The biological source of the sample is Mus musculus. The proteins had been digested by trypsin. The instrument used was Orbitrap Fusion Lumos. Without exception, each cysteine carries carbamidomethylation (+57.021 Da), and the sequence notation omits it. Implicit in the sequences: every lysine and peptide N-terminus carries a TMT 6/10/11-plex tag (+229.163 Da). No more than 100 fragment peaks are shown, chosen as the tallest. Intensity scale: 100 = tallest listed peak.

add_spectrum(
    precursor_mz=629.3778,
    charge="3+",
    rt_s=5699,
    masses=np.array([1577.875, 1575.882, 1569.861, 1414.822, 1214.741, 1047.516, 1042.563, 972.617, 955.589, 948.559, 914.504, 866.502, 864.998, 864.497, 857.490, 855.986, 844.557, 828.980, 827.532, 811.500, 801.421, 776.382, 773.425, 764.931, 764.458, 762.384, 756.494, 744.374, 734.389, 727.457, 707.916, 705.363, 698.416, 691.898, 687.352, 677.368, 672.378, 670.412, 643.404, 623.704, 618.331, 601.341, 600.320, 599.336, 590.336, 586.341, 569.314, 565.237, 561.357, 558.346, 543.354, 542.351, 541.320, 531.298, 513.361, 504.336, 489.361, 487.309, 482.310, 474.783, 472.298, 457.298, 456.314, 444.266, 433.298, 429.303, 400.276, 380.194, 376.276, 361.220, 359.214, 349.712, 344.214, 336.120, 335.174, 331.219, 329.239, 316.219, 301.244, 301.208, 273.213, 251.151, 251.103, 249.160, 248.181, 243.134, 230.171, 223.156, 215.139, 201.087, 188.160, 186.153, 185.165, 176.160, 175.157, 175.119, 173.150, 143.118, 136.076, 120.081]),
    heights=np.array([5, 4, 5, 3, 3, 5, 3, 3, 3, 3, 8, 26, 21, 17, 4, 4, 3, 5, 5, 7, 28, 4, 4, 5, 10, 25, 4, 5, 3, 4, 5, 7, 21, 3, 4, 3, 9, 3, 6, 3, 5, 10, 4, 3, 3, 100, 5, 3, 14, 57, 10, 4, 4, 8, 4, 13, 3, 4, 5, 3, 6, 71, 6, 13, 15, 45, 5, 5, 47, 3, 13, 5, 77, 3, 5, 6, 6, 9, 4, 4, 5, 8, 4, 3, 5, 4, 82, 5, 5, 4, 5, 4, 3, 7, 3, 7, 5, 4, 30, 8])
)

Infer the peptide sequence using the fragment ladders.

The neutral mass calculated from the precursor m/z 629.3778 and charge 3+ is 1885.112 Da.

y ions, from the C-terminus, starting at water plus a proton (19.018):
y1 376.276: +357.258 = K(+229.16)
y2 504.336: +128.060 = Q
y? 844.557: +340.221 = unidentified residues
y? 972.617: +128.060 = Q
y? 1214.741: +242.124 = a gap that could be E + L/I
y? 1414.822: +200.081 = a gap that could be A + E
Going from the last y ion to the whole peptide (MH+): 471.30 = a gap that could be E + L/I, after taking off the terminal +229.16

b series, reading in from the N-terminus, initial value a proton (1.007):
b1 359.214: +358.207 = E with the terminal +229.16
b2 472.298: +113.084 = L/I
b3 601.341: +129.043 = E
b4 672.378: +71.037 = A
b5 801.421: +129.043 = E
b6 914.504: +113.083 = L/I
b7 1042.563: +128.059 = Q

Partial sequence: ELEAELQ{340.221}QK. L is written for L/I.

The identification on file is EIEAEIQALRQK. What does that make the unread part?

Gap 340.221 -> ALR (340.222)
Calculated mass 1885.104 Da; observed 1885.112 Da.

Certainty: near certain, 99%
Peak annotations: 230.17 -> whole tag, 331.22 -> a1+, 359.21 -> b1+, 376.28 -> y1+, 472.30 -> b2+, 487.31 -> y2-NH3+, 504.34 -> y2+, 543.35 -> y7++, 601.34 -> b3+, 623.70 -> prec-NH3+++, 672.38 -> b4+, 691.90 -> b10++, 707.92 -> y10++, 756.49 -> y4-NH3+, 764.46 -> y11++, 773.43 -> a5+, 801.42 -> b5+, 827.53 -> y5-NH3+, 844.56 -> y5+, 914.50 -> b6+, 955.59 -> y6-NH3+, 972.62 -> y6+, 1042.56 -> b7+, 1214.74 -> y8+, 1414.82 -> y10+